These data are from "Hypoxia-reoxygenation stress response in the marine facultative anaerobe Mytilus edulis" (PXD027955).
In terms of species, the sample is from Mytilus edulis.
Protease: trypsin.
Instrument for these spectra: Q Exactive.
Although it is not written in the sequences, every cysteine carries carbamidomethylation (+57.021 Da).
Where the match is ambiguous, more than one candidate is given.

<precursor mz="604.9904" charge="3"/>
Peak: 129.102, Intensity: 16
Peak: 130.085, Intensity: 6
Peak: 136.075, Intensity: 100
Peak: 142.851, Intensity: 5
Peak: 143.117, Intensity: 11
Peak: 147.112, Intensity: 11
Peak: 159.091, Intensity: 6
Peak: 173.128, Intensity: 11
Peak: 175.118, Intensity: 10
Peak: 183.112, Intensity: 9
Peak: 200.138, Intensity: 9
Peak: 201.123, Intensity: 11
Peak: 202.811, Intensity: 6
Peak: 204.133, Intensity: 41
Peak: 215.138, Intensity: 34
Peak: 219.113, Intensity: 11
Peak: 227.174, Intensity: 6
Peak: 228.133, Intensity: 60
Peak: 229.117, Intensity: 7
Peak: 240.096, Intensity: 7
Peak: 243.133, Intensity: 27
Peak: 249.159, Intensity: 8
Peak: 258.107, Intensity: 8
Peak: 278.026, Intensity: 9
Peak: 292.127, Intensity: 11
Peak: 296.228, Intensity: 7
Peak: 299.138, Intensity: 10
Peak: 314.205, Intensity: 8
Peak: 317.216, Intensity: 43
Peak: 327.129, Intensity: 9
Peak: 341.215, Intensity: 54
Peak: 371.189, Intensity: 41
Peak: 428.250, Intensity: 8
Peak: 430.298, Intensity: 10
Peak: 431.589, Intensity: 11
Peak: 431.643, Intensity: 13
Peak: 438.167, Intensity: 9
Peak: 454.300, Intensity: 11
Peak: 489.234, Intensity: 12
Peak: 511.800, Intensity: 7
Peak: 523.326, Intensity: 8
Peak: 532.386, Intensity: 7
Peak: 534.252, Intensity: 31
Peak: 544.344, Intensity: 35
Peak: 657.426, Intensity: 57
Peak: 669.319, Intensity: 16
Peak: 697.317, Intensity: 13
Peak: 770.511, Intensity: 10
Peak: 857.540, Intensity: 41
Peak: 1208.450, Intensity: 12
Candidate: LEQYYMQSLLNIIGK (prob. 99%)
Mods: none
Molecular formula: C83H133N19O24S
Theoretical neutral mass: 1811.9492 Da
Precursor error: +0.1 ppm
Bond coverage: 12 of 14
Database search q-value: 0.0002
From protein: Beta-hexosaminidase (MEDL_60357, A0A8S3UT24)
Measured neutral mass: 1811.949 Da
Order not shown by the fragments: L1-E2, M6-Q7
Ion assignments:
m/z 147.112: y1
m/z 204.133: y2
m/z 317.216: y3
m/z 430.298: y4
m/z 544.344: y5
m/z 657.426: y6
m/z 770.511: y7
m/z 857.540: y8
m/z 243.133: b2
m/z 371.189: b3
m/z 534.252: b4
m/z 697.317: b5
m/z 129.102: y1-H2O
m/z 130.085: y1-NH3
m/z 215.138: a2
m/z 669.319: a5
m/z 173.128: internal-SL-CO
m/z 183.112: internal-SL-H2O
m/z 200.138: internal-LN-CO
m/z 201.123: internal-SL
m/z 227.174: internal-LL
m/z 228.133: internal-LN
m/z 240.096: internal-EQ-H2O
m/z 258.107: internal-EQ
m/z 292.127: internal-QY
m/z 299.138: internal-YY-CO
m/z 314.205: internal-SLL
m/z 327.129: internal-YY
m/z 341.215: internal-LLN
m/z 428.250: internal-SLLN
m/z 454.300: internal-LLNI
m/z 136.075: imm Y